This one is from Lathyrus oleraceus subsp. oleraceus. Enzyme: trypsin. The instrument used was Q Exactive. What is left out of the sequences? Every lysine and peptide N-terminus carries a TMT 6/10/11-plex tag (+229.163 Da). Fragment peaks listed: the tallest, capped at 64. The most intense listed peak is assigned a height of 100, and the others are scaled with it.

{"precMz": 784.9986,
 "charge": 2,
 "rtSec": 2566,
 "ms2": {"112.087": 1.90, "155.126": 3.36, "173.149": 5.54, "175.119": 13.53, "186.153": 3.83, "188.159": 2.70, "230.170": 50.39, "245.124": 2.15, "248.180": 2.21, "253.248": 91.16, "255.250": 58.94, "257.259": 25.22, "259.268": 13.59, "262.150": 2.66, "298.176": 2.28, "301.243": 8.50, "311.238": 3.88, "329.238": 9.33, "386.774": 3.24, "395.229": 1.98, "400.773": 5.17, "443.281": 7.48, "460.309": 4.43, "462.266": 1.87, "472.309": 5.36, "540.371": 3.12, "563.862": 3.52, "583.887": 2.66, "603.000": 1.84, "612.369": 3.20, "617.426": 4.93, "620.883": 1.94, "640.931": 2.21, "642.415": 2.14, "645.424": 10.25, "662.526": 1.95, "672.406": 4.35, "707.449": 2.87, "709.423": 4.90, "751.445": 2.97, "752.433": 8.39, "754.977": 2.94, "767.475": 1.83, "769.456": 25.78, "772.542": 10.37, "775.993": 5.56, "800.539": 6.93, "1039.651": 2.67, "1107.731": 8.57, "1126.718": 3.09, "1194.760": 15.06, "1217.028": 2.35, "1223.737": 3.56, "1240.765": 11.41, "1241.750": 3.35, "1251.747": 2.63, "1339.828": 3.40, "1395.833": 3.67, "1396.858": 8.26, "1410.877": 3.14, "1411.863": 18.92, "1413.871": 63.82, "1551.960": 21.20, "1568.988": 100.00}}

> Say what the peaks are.
112.087: imm R-NH3
175.119: y1
230.170: tag ion
245.124: y2-NH3
262.150: y2
298.176: internal-PLS
301.243: a1
329.238: b1
395.229: internal-PPLS
443.281: b2
462.266: y4
563.862: y8++
612.369: y9-NH3++
620.883: y9++
645.424: b8-H2O++
672.406: y6
751.445: y7-H2O
752.433: y7-NH3
769.456: y7
772.542: a3
775.993: precursor-H2O++
800.539: b3
1107.731: b6
1126.718: y8
1194.760: b7
1223.737: y9-NH3
1240.765: y9
1568.988: precursor

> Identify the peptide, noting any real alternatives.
{"VNKPPLSLSR": "99%"}

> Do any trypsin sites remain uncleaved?
It has none.